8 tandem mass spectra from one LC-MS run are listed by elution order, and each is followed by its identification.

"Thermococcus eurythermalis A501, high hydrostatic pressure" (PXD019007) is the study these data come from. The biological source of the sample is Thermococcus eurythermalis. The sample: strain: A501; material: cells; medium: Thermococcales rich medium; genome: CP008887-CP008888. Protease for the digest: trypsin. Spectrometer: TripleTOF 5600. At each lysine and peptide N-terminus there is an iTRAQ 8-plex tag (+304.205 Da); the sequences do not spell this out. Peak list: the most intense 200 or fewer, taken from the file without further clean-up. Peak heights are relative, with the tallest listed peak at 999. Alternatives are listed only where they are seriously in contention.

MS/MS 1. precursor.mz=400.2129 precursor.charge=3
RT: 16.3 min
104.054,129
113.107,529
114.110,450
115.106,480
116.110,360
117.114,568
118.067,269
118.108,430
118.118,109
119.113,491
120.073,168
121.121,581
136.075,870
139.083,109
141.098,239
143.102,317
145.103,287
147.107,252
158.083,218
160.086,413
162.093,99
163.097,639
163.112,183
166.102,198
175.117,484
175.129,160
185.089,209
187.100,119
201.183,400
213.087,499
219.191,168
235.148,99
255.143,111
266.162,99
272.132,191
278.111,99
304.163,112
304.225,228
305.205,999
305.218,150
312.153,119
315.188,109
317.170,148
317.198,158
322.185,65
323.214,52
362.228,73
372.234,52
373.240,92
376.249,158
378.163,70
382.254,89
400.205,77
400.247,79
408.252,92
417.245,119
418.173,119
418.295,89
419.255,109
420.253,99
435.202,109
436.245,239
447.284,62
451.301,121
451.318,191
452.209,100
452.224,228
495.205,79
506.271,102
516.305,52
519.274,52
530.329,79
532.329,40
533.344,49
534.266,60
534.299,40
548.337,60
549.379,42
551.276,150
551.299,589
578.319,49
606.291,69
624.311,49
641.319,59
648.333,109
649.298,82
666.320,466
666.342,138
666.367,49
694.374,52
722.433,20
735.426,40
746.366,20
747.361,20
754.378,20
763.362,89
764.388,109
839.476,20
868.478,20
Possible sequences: {"MPDVYNR": 0.90}
Elemental formula: C45[13C]7H83N14[15N]O15S; Neutral mass: 1197.617 Da; Residues the ladder does not order: Y5-N6
Peaks accounted for:
imm(Y): 136.075
y(4): 551.299
reporter ion: 121.121
reporter ion: 117.114
reporter ion: 113.107
reporter ion: 119.113
y(1): 175.117
reporter ion: 115.106
y(5): 666.320
reporter ion: 114.110
reporter ion: 118.108
reporter ion: 116.110
b(1): 436.245
y(3): 452.224
y(2)-NH3: 272.132
imm(M): 104.054
int PDV: 312.153
reporter ion: 118.118
y(3)-NH3: 435.202
b(3): 648.333
a(1): 408.252
y(6): 763.362
y(5)-NH3: 649.298
int DVY: 378.163
y(4)-NH3: 534.266

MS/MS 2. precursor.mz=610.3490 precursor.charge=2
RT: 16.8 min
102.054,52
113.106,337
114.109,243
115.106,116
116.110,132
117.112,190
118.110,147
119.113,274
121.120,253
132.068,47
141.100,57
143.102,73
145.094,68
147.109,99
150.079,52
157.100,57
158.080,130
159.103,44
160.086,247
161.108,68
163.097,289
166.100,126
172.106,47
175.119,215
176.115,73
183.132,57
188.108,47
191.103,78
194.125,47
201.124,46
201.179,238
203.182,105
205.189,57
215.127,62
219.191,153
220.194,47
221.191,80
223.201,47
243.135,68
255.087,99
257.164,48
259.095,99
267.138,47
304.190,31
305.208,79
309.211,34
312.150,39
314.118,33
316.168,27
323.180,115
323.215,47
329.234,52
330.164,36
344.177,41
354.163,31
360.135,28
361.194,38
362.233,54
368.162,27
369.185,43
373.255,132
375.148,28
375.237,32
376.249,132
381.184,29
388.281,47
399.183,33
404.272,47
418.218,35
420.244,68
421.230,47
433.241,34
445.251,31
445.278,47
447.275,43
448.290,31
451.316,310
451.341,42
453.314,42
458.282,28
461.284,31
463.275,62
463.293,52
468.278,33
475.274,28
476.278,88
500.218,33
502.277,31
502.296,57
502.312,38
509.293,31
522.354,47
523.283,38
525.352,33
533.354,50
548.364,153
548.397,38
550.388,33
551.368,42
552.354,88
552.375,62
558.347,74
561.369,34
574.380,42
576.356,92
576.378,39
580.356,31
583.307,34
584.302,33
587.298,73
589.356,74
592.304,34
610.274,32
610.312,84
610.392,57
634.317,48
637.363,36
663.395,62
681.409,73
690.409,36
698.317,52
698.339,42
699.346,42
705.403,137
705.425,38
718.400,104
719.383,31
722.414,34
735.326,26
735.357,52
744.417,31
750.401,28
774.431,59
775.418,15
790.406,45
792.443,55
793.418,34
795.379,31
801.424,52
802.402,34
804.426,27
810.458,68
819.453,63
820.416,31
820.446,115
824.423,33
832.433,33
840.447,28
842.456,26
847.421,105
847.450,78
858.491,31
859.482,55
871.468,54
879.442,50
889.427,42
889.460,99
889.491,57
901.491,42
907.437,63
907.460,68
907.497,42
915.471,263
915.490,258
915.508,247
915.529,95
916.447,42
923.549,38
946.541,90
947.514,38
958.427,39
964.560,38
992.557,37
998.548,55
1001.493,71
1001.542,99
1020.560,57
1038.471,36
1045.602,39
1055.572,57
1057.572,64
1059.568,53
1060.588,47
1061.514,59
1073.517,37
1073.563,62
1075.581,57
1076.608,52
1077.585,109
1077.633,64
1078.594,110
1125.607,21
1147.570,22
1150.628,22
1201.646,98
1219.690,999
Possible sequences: {"GNIEEVVR": 0.90}
Elemental formula: C45[13C]7H90N15[15N]O17; Neutral mass: 1218.683 Da; Residues the ladder does not order: none
Peaks accounted for:
prec: 1219.690
reporter ion: 113.106
reporter ion: 119.113
reporter ion: 121.120
reporter ion: 114.109
y(1): 175.119
reporter ion: 117.112
reporter ion: 118.110
reporter ion: 116.110
y(3): 373.255
reporter ion: 115.106
b(4): 718.400
b(2): 476.278
b(5): 847.450
b(3): 589.356
y(4)-NH3²⁺: 243.135
a(5): 819.453
y(4): 502.296
b(1): 362.233
imm(E): 102.054
a(4): 690.409
a(3): 561.369
y(6): 744.417
y(7)-H2O: 840.447

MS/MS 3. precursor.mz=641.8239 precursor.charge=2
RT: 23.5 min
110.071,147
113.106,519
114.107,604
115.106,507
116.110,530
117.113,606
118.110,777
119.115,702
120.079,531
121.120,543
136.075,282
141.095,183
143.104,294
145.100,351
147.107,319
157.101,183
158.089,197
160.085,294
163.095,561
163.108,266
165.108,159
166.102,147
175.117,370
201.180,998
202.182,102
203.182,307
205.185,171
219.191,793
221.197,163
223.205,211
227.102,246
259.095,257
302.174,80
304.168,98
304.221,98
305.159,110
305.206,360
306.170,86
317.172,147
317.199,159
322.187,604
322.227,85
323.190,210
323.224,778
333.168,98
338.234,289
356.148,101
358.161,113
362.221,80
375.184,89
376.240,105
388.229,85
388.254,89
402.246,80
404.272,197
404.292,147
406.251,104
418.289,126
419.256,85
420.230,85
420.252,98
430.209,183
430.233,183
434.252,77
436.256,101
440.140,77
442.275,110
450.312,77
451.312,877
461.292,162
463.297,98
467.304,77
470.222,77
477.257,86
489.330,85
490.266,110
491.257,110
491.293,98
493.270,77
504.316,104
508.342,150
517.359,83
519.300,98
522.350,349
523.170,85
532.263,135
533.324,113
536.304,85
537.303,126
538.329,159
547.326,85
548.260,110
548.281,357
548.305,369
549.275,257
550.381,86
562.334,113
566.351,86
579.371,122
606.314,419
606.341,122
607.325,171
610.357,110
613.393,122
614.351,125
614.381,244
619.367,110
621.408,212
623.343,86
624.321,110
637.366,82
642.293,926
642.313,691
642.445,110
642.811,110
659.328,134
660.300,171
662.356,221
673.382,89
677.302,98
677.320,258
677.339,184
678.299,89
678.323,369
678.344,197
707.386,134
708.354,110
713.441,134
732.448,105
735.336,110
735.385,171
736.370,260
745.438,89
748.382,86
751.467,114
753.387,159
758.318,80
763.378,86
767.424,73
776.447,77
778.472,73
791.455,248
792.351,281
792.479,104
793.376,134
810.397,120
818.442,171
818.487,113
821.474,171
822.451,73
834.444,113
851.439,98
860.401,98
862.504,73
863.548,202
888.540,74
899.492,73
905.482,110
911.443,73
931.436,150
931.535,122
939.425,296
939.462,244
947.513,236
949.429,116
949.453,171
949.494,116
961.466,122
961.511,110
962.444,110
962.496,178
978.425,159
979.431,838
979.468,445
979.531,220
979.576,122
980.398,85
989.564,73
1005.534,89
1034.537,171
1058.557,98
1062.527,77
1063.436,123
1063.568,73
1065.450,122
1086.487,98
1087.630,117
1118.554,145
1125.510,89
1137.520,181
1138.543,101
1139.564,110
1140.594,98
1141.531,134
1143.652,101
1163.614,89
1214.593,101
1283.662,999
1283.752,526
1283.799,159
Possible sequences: {"WDEPEFR": 0.90}
Elemental formula: C52[13C]7H83N14[15N]O17; Neutral mass: 1281.633 Da; Residues the ladder does not order: P4-E5
Peaks accounted for:
reporter ion: 118.110
reporter ion: 119.115
reporter ion: 117.113
reporter ion: 114.107
y(2): 322.187
reporter ion: 121.120
reporter ion: 116.110
reporter ion: 113.106
reporter ion: 115.106
b(2): 606.314
y(1): 175.117
y(4): 548.281
y(6): 792.351
y(5): 677.320
y(2) isotope: 323.190
y(1)-NH3: 158.089
y(5)-NH3: 660.300
b(5): 961.466
y(2)-NH3: 305.159
a(1): 463.297
b(1): 491.293

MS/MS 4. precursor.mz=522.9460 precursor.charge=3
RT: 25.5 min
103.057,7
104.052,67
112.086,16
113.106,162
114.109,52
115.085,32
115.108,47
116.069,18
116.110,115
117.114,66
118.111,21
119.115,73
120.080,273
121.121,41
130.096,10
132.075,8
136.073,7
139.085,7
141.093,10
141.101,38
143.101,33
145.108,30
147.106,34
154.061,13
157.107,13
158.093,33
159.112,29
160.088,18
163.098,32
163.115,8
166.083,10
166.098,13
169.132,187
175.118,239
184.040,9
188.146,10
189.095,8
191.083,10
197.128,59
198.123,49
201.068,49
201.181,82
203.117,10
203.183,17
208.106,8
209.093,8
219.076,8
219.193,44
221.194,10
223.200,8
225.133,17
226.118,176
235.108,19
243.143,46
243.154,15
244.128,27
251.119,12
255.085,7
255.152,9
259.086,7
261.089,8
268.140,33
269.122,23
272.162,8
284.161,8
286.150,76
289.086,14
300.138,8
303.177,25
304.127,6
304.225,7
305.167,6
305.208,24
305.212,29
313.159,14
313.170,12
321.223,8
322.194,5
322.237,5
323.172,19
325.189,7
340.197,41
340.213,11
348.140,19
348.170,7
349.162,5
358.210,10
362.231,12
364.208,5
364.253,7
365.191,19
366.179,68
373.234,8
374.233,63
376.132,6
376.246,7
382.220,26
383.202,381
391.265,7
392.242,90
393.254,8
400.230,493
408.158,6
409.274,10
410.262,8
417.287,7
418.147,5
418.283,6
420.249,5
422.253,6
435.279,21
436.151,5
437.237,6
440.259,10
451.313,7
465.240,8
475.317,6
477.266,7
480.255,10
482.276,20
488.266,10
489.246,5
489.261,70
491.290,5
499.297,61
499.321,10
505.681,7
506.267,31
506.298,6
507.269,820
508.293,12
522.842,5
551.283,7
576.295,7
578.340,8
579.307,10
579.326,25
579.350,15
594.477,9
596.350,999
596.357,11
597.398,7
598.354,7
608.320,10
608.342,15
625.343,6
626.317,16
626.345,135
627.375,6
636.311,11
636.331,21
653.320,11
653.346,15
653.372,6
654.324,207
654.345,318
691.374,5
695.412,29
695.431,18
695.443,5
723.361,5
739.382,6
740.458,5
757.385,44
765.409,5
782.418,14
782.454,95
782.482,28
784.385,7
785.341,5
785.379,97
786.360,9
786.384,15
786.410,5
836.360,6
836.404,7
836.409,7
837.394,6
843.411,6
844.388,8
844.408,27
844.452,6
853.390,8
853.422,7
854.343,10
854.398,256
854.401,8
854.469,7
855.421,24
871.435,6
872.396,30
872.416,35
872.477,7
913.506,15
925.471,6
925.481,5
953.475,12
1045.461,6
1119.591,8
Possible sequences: {"SDFMSVPVPQR": 0.99}
Elemental formula: C62[13C]7H111N18[15N]O20S; Neutral mass: 1565.816 Da; Residues the ladder does not order: none
Peaks accounted for:
y(5): 596.350
b(2): 507.269
y(3): 400.230
y(3)-NH3: 383.202
b(3): 654.345
b(5)-H2O: 854.398
y(1): 175.118
int VP-CO: 169.132
int PQ: 226.118
reporter ion: 113.106
a(3): 626.345
reporter ion: 116.110
b(4): 785.379
y(7): 782.454
b(1): 392.242
y(2)-NH3: 286.150
reporter ion: 119.115
b(2)-H2O: 489.261
imm(M): 104.052
reporter ion: 117.114
y(4): 499.297
int VP: 197.128
reporter ion: 114.109
int PQ-CO: 198.123
reporter ion: 115.108
a(4): 757.385
reporter ion: 121.121
b(5): 872.416
y(1)-NH3: 158.093
cleaved tag: 305.212
y(6): 695.412
y(3)-H2O: 382.220
y(2): 303.177
y(5)-NH3: 579.326
reporter ion: 118.111
b(3)-H2O: 636.331
y(4)-NH3: 482.276
imm(R-NH3): 112.086
y(8): 913.506
b(4) isotope: 786.384
y(1)-H2O: 157.107
b(6)-H2O: 953.475
int SVP: 284.161
a(1): 364.253
int VPQ: 325.189
y(8)³⁺: 305.167

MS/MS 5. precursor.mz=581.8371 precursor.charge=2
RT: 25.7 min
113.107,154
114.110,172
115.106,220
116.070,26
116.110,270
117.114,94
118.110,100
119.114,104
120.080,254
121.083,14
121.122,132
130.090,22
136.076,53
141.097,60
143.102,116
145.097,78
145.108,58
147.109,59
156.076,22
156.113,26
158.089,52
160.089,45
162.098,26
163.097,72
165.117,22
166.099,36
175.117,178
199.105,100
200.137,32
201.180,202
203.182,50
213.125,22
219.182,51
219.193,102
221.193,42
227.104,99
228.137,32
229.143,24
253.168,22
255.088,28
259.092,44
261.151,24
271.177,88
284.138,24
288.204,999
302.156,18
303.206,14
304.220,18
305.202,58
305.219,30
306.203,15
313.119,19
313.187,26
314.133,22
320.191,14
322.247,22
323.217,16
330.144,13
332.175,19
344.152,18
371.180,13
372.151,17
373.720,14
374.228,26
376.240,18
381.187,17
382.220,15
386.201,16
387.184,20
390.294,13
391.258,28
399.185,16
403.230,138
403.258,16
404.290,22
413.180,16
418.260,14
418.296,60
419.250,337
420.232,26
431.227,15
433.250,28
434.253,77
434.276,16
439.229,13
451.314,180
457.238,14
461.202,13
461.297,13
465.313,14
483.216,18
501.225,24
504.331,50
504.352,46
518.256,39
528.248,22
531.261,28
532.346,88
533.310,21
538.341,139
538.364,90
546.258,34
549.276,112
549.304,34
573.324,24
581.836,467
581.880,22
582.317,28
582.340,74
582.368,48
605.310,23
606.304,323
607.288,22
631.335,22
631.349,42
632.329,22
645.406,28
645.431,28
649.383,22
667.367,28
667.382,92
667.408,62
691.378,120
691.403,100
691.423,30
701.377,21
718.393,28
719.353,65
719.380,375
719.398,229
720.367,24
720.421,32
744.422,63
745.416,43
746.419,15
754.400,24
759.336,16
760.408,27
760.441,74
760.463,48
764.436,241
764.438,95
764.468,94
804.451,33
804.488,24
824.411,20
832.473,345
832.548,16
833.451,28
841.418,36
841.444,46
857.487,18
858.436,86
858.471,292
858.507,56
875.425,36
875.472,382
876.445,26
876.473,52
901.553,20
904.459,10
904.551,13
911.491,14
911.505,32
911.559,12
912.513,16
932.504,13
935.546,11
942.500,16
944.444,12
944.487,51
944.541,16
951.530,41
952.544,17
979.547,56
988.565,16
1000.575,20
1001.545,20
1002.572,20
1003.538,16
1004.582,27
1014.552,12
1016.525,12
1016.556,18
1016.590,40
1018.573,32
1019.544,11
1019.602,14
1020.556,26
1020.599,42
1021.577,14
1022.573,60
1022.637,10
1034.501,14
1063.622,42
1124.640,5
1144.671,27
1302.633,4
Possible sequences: {"NIIDDLR": 0.99}
Elemental formula: C43[13C]7H87N14[15N]O16; Neutral mass: 1161.660 Da; Residues the ladder does not order: none
Peaks accounted for:
y(2): 288.204
prec²⁺: 581.836
b(5): 875.472
b(1): 419.250
reporter ion: 116.110
reporter ion: 115.106
y(1): 175.117
reporter ion: 114.110
reporter ion: 113.107
y(3): 403.230
reporter ion: 121.122
reporter ion: 119.114
reporter ion: 118.110
reporter ion: 117.114
y(2)-NH3: 271.177
b(2): 532.346
b(5)-NH3: 858.436
prec²⁺ isotope: 582.340
b(4): 760.441
y(6): 744.422
b(5) isotope: 876.473
y(1)-NH3: 158.089
a(2): 504.352
y(5): 631.349
y(4): 518.256
a(1): 391.258
b(3): 645.431
y(4)-NH3: 501.225
prec-NH3²⁺: 573.324
b(6): 988.565
y(3)-NH3: 386.201

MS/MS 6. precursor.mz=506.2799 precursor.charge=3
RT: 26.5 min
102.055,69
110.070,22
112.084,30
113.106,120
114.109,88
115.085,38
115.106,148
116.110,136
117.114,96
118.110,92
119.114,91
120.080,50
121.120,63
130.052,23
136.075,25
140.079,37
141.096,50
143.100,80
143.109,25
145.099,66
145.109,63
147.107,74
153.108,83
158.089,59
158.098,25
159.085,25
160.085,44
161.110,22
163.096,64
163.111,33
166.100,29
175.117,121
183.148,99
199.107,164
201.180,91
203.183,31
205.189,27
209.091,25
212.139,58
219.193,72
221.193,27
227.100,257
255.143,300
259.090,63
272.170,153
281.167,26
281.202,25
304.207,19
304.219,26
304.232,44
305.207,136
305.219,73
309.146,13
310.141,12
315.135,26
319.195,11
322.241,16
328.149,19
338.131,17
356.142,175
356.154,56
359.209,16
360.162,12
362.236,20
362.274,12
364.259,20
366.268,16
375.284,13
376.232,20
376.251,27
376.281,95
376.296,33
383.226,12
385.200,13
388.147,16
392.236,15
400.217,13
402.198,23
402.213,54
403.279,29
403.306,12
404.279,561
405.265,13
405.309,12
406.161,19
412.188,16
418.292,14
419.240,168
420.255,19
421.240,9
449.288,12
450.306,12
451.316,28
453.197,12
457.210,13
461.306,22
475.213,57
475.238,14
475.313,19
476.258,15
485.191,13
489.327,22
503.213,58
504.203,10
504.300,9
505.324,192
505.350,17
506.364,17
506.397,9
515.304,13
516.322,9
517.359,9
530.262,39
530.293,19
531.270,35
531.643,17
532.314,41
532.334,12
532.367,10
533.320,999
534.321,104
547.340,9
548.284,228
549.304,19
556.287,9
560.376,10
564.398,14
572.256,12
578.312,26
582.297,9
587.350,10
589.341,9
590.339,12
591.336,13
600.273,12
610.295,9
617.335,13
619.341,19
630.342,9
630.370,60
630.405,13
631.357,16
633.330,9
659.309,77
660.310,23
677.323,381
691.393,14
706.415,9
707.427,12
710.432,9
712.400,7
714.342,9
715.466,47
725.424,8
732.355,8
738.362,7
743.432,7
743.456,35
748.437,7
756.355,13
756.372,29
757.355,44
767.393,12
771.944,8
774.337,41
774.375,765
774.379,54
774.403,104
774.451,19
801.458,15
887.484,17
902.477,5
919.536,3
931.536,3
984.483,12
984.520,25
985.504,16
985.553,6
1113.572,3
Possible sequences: {"VEPLPEEFPR": 0.99}
Elemental formula: C63[13C]7H109N16[15N]O20; Neutral mass: 1515.818 Da; Residues the ladder does not order: none
Peaks accounted for:
b(2): 533.320
b(1): 404.279
y(5): 677.323
y(2)-NH3: 255.143
int EP: 227.100
y(4): 548.284
int PEE: 356.142
y(3): 419.240
int EP-CO: 199.107
y(2): 272.170
reporter ion: 115.106
reporter ion: 116.110
y(1): 175.117
reporter ion: 113.106
b(2) isotope: 534.321
reporter ion: 117.114
a(1): 376.281
reporter ion: 118.110
reporter ion: 119.114
reporter ion: 114.109
y(5)-H2O: 659.309
imm(E): 102.055
reporter ion: 121.120
int EE: 259.090
b(3): 630.370
y(1)-NH3: 158.089
int PEEF: 503.213
y(6): 774.379
y(3)-NH3: 402.213
a(4): 715.466
y(6)-NH3: 757.355
y(4)-H2O: 530.262
b(4): 743.456
y(6)-H2O: 756.372
int EP-H2O: 209.091
y(8): 984.520
y(5)-H2O isotope: 660.310
int EEF: 406.161
int PEE-H2O: 338.131
int EEF-H2O: 388.147
b(2)-H2O: 515.304
y(9): 1113.572

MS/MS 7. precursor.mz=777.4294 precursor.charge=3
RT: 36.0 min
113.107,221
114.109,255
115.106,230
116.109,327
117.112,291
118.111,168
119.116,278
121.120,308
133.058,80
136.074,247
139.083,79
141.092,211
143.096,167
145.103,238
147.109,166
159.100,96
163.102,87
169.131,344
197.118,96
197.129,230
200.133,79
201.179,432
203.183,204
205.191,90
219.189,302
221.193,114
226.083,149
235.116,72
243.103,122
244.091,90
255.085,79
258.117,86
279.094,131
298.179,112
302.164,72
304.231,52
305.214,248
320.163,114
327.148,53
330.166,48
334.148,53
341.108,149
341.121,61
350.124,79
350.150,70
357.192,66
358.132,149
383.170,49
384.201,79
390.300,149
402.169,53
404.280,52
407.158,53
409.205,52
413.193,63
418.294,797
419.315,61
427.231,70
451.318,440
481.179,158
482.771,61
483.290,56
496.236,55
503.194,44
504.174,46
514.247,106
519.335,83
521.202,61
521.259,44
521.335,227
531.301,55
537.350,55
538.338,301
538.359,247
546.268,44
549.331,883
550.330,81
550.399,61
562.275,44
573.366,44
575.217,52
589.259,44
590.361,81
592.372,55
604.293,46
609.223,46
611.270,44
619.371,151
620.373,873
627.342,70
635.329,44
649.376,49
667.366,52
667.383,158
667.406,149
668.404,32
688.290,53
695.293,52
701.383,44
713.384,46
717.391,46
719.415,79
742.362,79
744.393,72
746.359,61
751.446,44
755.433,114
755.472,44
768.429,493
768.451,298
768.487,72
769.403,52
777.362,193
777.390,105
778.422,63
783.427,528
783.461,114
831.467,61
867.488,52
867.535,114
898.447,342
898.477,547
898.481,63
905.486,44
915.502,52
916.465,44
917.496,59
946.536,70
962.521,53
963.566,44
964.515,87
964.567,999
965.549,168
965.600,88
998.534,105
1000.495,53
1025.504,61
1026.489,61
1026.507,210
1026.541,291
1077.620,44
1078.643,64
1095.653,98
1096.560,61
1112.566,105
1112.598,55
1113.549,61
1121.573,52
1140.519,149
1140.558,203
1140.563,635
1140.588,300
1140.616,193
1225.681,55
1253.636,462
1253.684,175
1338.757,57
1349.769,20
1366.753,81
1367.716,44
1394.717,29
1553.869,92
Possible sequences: {"LMAYDQNLLPVTESK": 0.99}
Elemental formula: C90[13C]14H172N24[15N]2O31S; Neutral mass: 2329.266 Da; Residues the ladder does not order: P10-V11
Peaks accounted for:
y(6): 964.567
b(2): 549.331
b(3): 620.373
b(1): 418.294
b(7): 1140.563
b(5): 898.477
b(4): 783.427
b(8): 1253.636
y(1): 451.318
reporter ion: 116.109
reporter ion: 121.120
y(4): 768.451
reporter ion: 117.112
reporter ion: 119.116
reporter ion: 114.109
cleaved tag: 305.214
imm(Y): 136.074
y(2): 538.359
int PV: 197.129
reporter ion: 115.106
a(2): 521.335
reporter ion: 113.107
b(6): 1026.507
reporter ion: 118.111
y(3): 667.383
a(1): 390.300
int DQN: 358.132
int PVTES: 514.247
a(7): 1112.566
int DQ: 244.091
b(2) isotope: 550.330
b(9): 1366.753
y(6)-H2O: 946.536
a(3): 592.372
int YDQ: 407.158
y(3)-H2O: 649.376
int VTE: 330.166

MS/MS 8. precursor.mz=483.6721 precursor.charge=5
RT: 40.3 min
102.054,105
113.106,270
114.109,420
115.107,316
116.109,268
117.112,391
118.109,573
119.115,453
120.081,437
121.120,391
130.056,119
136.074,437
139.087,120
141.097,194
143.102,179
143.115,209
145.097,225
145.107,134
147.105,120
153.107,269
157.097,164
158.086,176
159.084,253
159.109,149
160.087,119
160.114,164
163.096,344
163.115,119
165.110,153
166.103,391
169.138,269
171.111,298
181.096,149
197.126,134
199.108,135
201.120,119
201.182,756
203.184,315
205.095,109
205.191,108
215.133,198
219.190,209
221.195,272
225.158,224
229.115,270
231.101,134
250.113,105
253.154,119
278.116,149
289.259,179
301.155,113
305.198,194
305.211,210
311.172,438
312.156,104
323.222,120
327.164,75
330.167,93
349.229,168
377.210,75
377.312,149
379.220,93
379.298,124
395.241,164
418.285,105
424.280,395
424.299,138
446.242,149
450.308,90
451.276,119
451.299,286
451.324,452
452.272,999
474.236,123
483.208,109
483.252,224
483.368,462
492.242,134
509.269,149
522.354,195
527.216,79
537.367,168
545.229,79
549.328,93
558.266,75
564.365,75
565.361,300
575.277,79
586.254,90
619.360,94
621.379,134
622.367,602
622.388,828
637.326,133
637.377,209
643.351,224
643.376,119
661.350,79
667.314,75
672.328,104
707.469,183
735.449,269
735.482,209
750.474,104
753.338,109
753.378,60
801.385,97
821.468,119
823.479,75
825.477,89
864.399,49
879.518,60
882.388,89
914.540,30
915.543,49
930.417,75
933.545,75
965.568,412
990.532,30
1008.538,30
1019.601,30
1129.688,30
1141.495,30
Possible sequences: {"FLGIPTPVNYEELDAK": 0.90}
Elemental formula: C98[13C]14H176N24[15N]2O32; Neutral mass: 2413.324 Da; Residues the ladder does not order: F1-L2, P5-V8, N9-Y10
Peaks accounted for:
b(3): 622.388
reporter ion: 118.109
reporter ion: 119.115
y(1): 451.324
imm(Y): 136.074
reporter ion: 114.109
a(1): 424.280
reporter ion: 117.112
reporter ion: 121.120
reporter ion: 115.107
b(2): 565.361
reporter ion: 113.106
reporter ion: 116.109
cleaved tag: 305.211
y(3): 637.377
b(4): 735.482
y(2): 522.354
a(2): 537.367
imm(E): 102.054
y(4): 750.474
y(3)-H2O: 619.360
y(5): 879.518
b(8): 1129.688
y(6)-H2O: 990.532
y(6): 1008.538